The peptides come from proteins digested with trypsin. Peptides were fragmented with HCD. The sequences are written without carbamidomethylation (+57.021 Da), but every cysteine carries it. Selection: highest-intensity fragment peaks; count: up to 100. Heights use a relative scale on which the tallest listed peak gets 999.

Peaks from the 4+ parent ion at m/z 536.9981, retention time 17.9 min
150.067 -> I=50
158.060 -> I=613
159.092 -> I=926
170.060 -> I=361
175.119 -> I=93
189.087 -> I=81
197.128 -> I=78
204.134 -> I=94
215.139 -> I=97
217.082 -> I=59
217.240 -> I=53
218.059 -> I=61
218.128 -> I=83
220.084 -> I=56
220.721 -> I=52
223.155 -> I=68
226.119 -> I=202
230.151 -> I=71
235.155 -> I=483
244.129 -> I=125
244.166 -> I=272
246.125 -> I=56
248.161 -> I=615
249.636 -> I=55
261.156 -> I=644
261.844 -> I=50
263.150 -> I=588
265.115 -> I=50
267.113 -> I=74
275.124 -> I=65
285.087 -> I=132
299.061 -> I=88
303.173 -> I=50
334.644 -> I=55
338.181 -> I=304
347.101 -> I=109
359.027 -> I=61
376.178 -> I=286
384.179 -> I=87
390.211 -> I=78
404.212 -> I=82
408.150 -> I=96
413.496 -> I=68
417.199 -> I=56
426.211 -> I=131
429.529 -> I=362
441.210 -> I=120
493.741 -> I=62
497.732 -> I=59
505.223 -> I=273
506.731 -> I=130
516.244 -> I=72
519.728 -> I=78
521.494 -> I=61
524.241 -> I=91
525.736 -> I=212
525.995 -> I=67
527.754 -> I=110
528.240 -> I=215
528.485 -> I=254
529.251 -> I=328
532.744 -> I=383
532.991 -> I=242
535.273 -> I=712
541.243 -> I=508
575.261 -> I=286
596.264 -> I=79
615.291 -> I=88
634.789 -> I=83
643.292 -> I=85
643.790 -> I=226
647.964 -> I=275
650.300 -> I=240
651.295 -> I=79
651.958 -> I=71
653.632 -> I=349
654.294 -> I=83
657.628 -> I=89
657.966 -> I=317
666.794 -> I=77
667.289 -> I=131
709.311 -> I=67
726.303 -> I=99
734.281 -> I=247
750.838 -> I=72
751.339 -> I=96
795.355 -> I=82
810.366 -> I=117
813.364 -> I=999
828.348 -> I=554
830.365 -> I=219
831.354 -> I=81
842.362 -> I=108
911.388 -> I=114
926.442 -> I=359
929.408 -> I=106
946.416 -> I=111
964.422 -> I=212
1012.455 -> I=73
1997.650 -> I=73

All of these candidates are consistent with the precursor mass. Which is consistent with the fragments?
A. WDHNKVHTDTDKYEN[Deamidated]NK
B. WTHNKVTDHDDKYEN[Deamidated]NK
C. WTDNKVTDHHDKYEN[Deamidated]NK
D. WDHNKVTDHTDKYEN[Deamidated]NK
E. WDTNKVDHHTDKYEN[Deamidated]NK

E fits best. b and y ions matched: 8 for A, 6 for B, 7 for C, 10 for D and 12 for E.

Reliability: probable
Identified fragments: y2 261.156; y3 376.178; y4 505.223; y5^2+ 334.644; y8 1012.455; y8^2+ 506.731; y9^2+ 575.261; y10^2+ 643.790; y10^3+ 429.529; y12^2+ 750.838; y15^3+ 615.291; y16^3+ 653.632; y2-17 244.129; y8-18^2+ 497.732; y10-18^2+ 634.789; b7-17 842.362; imm. W 159.092; y12^2+ 13C 751.339